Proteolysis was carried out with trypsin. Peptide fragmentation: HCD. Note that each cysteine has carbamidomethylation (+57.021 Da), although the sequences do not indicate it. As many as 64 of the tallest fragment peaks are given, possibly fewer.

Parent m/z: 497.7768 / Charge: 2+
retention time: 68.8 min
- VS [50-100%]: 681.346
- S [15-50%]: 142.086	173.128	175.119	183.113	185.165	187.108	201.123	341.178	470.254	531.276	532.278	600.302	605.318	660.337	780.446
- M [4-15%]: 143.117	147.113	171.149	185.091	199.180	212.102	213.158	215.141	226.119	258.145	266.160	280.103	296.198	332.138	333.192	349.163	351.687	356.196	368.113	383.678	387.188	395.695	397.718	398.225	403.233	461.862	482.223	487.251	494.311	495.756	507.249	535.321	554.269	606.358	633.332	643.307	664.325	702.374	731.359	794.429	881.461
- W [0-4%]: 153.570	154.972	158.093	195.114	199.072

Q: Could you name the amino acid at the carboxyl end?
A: Lysine (K).

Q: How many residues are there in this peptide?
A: It has 8 residues.

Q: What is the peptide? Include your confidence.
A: LSLPNHWK (prob. 99%)

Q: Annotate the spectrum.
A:
147.113  y1+
173.128  a2+
183.113  b2-H2O+
201.123  b2+
296.198  b3-H2O+
333.192  y2+
341.178  y5++
349.163  internal-PNH
397.718  y6++
470.254  y3+
664.325  y5-NH3+
681.346  y5+
794.429  y6+
881.461  y7+